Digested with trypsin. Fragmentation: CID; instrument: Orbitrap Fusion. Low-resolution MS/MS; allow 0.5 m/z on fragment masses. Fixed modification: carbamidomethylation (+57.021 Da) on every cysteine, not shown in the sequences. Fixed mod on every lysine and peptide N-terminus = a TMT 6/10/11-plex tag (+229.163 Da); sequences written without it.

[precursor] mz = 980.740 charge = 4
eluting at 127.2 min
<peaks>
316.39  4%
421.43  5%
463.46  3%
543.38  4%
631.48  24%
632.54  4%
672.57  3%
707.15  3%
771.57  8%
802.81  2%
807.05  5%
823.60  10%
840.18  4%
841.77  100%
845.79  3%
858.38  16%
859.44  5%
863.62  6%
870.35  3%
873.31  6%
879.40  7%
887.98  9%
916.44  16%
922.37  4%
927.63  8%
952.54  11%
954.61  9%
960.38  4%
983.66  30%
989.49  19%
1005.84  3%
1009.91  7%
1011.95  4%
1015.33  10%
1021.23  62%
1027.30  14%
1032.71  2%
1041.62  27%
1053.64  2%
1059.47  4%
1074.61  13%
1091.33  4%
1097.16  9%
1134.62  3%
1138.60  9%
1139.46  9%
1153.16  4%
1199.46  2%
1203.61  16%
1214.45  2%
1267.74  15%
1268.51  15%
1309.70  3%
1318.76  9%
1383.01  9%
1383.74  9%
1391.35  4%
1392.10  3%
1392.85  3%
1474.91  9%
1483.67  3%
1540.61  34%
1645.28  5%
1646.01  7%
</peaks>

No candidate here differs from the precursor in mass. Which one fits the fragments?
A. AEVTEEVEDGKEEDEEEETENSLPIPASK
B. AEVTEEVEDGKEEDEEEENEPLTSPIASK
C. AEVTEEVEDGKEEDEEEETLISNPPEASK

Option A.

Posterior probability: 99%
Fragment matches: 316.39: y4 2+, 421.43: y6 2+, 463.46: y2, 631.48: y4, 632.54: y4 M+1, 823.60: b11 2+ or y6-H2O, 841.77: y6, 870.35: b6-H2O, 887.98: b12 2+, 952.54: b13 2+, 954.61: y7, 1009.91: b14 2+, 1041.62: y8, 1074.61: b15 2+, 1139.46: b16 2+, 1203.61: b17 2+ or a9, 1267.74: y10-NH3, 1309.70: b19-H2O 2+, 1318.76: b19 2+, 1383.01: b20 2+, 1474.91: b22-H2O 2+, 1483.67: b22 2+, 1540.61: b23 2+, 1645.28: b25 2+